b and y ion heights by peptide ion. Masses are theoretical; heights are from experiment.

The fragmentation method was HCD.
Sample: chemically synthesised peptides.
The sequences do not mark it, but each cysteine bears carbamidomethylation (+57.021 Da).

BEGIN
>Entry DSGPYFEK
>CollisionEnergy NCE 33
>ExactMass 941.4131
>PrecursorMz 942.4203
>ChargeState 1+
	147.113 | 22 "y1"
	260.088 | 5 "b3"
	276.155 | 27 "y2"
	357.140 | 38 "b4"
	423.224 | 100 "y3"
	520.204 | 43 "b5"
	586.287 | 11 "y4"
	667.272 | 25 "b6"
	683.340 | 55 "y5"
	740.361 | 47 "y6"
	796.315 | 12 "b7"
	827.393 | 48 "y7"
END

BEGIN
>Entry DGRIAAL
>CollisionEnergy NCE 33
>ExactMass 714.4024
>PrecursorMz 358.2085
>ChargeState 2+
	132.102 | 100 "y1"
	173.056 | 1 "b2"
	203.139 | 26 "y2"
	257.143 | 3 "b5++"
	329.157 | 42 "b3"
	442.241 | 26 "b4"
	513.278 | 99 "b5"
	543.361 | 2 "y5"
	584.315 | 89 "b6"
	600.383 | 2 "y6"
END

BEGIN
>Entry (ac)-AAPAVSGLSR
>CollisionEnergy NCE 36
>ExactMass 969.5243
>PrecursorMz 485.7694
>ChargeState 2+
	175.119 | 21 "y1"
	185.092 | 13 "b2"
	262.151 | 5 "y2"
	282.145 | 16 "b3"
	353.182 | 10 "b4"
	375.235 | 4 "y3"
	393.727 | 76 "y8++"
	432.257 | 27 "y4"
	519.289 | 100 "y5"
	618.357 | 98 "y6"
	689.394 | 85 "y7"
	786.447 | 57 "y8"
	857.484 | 2 "y9"
END